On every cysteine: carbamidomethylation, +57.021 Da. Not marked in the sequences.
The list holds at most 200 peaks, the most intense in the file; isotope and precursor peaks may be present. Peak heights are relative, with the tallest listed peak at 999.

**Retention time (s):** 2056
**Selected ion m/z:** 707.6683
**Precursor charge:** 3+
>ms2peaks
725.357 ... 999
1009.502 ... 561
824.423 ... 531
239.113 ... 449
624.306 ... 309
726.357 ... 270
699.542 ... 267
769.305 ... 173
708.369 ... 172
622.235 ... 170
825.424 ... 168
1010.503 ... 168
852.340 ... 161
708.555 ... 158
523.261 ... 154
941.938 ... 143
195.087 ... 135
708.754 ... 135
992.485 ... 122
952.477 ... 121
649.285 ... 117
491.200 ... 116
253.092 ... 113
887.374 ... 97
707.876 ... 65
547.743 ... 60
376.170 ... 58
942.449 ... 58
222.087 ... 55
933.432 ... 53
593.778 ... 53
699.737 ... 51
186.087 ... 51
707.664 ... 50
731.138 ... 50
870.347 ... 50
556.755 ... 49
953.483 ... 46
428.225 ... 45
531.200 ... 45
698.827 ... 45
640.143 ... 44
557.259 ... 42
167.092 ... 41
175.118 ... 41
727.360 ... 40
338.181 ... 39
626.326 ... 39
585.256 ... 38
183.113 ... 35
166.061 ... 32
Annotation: 175.118 -> y1, 186.087 -> internal GQ, 239.113 -> b2, 253.092 -> internal HD, 338.181 -> y2, 376.170 -> b3, 428.225 -> internal K(+114.04)GQ, 491.200 -> b4, 523.261 -> y4, 531.200 -> internal HDMF, 547.743 -> b8-H2O 2+, 556.755 -> b8 2+, 557.259 -> b8 2+ isotope, 585.256 -> b9 2+, 622.235 -> b5, 624.306 -> y5, 626.326 -> y10 2+, 649.285 -> b10 2+, 698.827 -> b11 2+, 707.664 -> precursor 3+, 725.357 -> y6, 726.357 -> y6 isotope, 727.360 -> y6 2nd isotope, 769.305 -> b6, 824.423 -> y7, 825.424 -> y7 isotope, 852.340 -> b7-H2O, 870.347 -> b7, 933.432 -> y15-NH3 2+, 941.938 -> y15 2+, 952.477 -> y8, 953.483 -> y8 isotope, 992.485 -> y9-NH3, 1009.502 -> y9, 1010.503 -> y9 isotope
Leading candidate: THHDMFTK(+114.04)GQVTTGQYR
P(correct): 99%
Elemental formula: C90H137N29O29S | Monoisotopic mass: 2119.9858 Da | Precursor error: -1.3 ppm | Explained intensity: 80% | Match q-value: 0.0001 | Residues the ladder does not order: T1-H2, G14-Q15

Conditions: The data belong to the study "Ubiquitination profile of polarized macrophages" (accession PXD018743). Source organism: Mus musculus. Urea lysis, DTT reduction, iodoacetamide alkylation, trypsin digestion, C18 desalting, K-ε-GG antibody enrichment (PTMScan); nanoLC on 30 cm C18 column, Q Exactive Plus data-dependent top 10, positive mode. Proteins were proteolysed with trypsin. Fragmentation type: HCD.